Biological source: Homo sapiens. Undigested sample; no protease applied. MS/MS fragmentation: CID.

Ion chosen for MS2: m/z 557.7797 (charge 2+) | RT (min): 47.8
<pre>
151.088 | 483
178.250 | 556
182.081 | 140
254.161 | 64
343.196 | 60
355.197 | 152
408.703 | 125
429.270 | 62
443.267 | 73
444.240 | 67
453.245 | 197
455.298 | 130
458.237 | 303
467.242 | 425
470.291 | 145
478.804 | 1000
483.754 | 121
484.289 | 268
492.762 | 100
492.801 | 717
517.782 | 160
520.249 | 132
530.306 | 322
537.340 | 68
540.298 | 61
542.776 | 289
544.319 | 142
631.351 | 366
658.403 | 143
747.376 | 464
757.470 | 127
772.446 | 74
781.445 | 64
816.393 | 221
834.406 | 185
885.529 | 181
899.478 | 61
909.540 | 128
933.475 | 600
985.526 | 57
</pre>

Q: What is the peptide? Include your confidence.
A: SEFRAGVSVY
Confidence: 99%
Could also be: none found

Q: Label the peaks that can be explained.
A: 182.081 y1, 343.196 int GVSV, 408.703 b8-H2O++, 458.237 b9-H2O++, 520.249 b4, 747.376 b7, 816.393 b8-H2O, 834.406 b8, 933.475 b9
Another precursor seems to contribute: RPLYKNIVL, charge 2, m/z 558.35; its peaks: 254.161 b2, 530.306 b4, 658.403 b5, 772.446 b6, 885.529 b7